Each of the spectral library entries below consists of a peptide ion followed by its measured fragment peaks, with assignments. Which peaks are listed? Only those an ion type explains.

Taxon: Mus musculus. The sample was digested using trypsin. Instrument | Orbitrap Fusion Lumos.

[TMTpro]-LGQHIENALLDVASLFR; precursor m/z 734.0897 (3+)
101.071 2 imm Q
110.072 100 imm H
112.088 2 imm R-NH3
120.081 5 imm F
158.093 3 y1-NH3
175.120 11 y1
186.088 2 int. GQ
223.156 3 int. HI-CO
243.135 2 int. IE
251.152 2 int. HI
299.173 2 int. NAL
305.162 4 y2-NH3
305.215 2 intact tag
315.133 2 int. ENA
322.190 2 y2
342.204 2 int. LLD
361.720 2 b4-H2O 2+
362.212 2 b4-NH3 2+
370.724 35 b4 2+
390.305 1 a1
418.304 6 b1
427.266 8 b5 2+
428.216 2 int. IENA
475.322 11 b2
491.789 11 b6 2+
522.308 3 y4
540.302 2 b7-NH3 2+
548.809 13 b7 2+
575.389 12 a3
584.329 13 b8 2+
593.341 5 y5
603.381 80 b3
640.870 2 b9 2+
692.412 27 y6
712.447 6 a4
740.441 16 b4
790.421 1 y7-NH3
807.440 13 y7
920.524 16 y8
1033.609 11 y9
1104.648 7 y10
1218.691 8 y11
1329.723 2 y12-H2O
1330.712 4 y12-NH3
1347.735 13 y12
1460.815 3 y13
1461.818 3 y13 isotope
Assignment confidence: 99%

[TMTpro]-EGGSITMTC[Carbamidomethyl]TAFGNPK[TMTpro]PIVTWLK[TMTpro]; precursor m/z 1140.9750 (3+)
120.082 18 imm F
159.093 14 imm W
305.216 100 intact tag
434.260 44 b1
451.323 80 y1
548.303 19 b3
564.407 40 y2
617.328 14 b4-H2O
635.337 59 b4
730.409 15 b5-H2O
740.501 17 int. PK[TMTpro]PI
748.423 56 b5
750.490 26 y3
849.469 65 b6
851.538 54 y4
1081.560 22 b8
1160.742 47 y7
1161.748 49 y7 isotope
Assignment confidence: 99%

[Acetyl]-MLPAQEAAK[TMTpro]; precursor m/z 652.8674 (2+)
101.071 40 imm Q
287.144 17 b2
297.157 68 int. PAQ
305.215 41 intact tag
311.138 8 int. AQE-H2O
329.148 18 int. AQE
384.196 9 b3
416.749 14 y5-H2O 2+
426.198 32 int. PAQE
451.322 100 y1
522.359 99 y2
593.398 93 y3
704.434 10 y4-H2O
722.438 49 y4
833.468 13 y5-NH3
850.494 10 y5
Assignment confidence: 99%